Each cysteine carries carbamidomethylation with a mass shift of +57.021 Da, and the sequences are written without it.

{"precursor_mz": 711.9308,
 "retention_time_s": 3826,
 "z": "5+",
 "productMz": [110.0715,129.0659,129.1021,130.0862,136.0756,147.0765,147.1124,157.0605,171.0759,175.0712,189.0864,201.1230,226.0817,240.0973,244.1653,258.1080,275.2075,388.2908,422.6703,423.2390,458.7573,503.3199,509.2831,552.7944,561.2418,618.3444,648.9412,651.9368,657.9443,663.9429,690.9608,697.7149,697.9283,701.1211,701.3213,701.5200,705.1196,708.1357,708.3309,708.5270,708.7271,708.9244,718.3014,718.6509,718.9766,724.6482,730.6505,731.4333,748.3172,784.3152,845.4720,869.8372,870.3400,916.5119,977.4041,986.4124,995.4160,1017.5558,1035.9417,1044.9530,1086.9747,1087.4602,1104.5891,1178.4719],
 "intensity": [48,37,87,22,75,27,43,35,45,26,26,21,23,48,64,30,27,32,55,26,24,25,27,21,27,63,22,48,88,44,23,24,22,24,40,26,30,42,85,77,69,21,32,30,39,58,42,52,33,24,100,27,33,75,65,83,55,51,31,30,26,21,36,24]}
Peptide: EQHQHSDLDSNQTHSSGTVTSSSSTANIDDLKK with an M+1 precursor
Confidence: strong, 90%
Share of listed intensity explained: 61% | Backbone bonds with an ion: 14 of 32 | Source protein: Cytoskeleton-associated protein 5 (CKAP5, Q14008) | Position in protein: 1990-2022 | Species: Homo sapiens | Precursor neutral mass: 3554.618 Da (M+1 peak) | Order not fixed by the main ion series: E1-Q2, H3-T18
Interpreted peaks: 147.1124 -> y1; 275.2075 -> y2; 388.2908 -> y3; 503.3199 -> y4; 618.3444 -> y5; 731.4333 -> y6; 845.4720 -> y7; 423.2390 -> y7 2+; 916.5119 -> y8; 458.7573 -> y8 2+; 1017.5558 -> y9; 509.2831 -> y9 2+; 1104.5891 -> y10; 552.7944 -> y10 2+; 258.1080 -> b2; 995.4160 -> b18 2+; 663.9429 -> b18 3+; 1044.9530 -> b19 2+; 730.6505 -> b20 3+; 129.1021 -> y1-H2O; 130.0862 -> y1-NH3; 240.0973 -> b2-H2O; 422.6703 -> b7-H2O 2+; 986.4124 -> b18-H2O 2+; 1035.9417 -> b19-H2O 2+; 708.3309 -> prec-NH3 5+; 147.0765 -> int. SS-CO; 157.0605 -> int. SS-H2O; 171.0759 -> int. TS-H2O; 175.0712 -> int. SS; 189.0864 -> int. TS; 201.1230 -> int. TV; 110.0715 -> imm(H); 708.5270 -> prec-NH3 5+ 13C; 708.7271 -> prec-NH3 5+ 13C2; 708.9244 -> prec-NH3 5+ 13C3

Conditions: Origin (species): Homo sapiens. Experimental condition: strain: primary erythroid progenitor (CFU-E) cells; material: whole cell lysate; clinical group: healthy donor; treatment: unstimulated, growth factor deprived; method: label-free LC-MS/MS, Q Exactive. Protein cleavage by trypsin. Acquired with HCD fragmentation.